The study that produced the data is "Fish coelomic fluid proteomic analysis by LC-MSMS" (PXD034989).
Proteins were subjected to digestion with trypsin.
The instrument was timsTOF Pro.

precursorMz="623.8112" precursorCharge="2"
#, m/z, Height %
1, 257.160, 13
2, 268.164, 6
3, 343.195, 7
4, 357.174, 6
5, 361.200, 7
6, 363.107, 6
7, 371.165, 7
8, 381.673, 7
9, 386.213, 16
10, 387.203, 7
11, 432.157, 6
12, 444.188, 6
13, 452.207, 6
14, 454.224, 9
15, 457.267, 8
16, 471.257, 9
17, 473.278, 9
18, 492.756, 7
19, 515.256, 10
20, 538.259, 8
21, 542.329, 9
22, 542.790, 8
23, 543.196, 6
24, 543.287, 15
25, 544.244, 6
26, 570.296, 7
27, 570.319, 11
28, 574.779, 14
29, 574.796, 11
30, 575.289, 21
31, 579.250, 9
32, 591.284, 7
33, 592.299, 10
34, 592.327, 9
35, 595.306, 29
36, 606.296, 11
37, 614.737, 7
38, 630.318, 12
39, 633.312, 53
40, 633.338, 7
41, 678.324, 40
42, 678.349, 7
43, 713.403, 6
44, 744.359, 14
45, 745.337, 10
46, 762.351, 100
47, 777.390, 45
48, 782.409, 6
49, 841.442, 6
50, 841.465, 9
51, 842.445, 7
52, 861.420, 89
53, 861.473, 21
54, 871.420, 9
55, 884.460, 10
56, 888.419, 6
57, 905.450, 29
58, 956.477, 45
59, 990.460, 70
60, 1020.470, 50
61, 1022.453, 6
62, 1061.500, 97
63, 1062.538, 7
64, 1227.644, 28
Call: GKAEVEC[+57.0215]LAGGR, 99%
Modifications: carbamidomethylation on C7; Elemental formula: C50H87N17O18S; Mass error: -4.6 ppm; Bonds covered: 7 of 11; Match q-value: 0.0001; Measured neutral mass: 1245.608 Da; Residues the ladder does not order: L8-R12
Interpreted peaks: b3 = 257.160, y5 = 473.278, y11++ = 595.306, y6 = 633.312, y7-NH3 = 745.337, y7 = 762.351, y8 = 861.420, y9 = 990.460, y10 = 1061.500